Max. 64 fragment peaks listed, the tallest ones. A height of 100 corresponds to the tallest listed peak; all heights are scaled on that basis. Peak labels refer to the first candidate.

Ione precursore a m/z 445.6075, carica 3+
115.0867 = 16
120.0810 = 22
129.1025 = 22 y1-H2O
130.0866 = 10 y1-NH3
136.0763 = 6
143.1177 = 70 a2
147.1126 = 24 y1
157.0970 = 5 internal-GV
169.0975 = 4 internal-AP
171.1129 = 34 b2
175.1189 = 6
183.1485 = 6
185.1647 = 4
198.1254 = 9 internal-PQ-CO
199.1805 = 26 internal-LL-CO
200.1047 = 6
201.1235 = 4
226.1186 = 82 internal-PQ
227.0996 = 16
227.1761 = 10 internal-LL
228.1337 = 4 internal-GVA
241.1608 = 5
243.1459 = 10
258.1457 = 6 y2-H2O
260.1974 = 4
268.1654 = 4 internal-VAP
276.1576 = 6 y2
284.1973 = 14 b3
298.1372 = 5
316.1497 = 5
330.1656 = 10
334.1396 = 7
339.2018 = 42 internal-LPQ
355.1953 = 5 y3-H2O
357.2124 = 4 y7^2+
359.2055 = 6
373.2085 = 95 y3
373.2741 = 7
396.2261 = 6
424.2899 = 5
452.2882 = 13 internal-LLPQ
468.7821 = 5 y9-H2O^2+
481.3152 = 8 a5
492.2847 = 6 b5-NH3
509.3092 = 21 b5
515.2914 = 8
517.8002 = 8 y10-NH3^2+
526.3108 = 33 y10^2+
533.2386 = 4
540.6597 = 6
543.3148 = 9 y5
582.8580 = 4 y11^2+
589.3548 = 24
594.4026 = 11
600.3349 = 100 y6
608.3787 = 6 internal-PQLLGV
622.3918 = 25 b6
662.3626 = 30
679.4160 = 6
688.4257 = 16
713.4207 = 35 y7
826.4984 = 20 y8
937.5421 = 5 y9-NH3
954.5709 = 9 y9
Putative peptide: GLLPQLLGVAPEK
Confidence in the match: 60%
Other contenders: GLIPQLIGVAPEK (35%)
Precursor neutral mass: 1333.801 Da

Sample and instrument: Material from Rattus norvegicus was analysed. Recorded for this sample: strain: BXH6 recombinant inbred; material: liver; genotype: wild type. Proteolysis was carried out with trypsin. The spectra come from Orbitrap Exploris 480, and fragmentation was by HCD.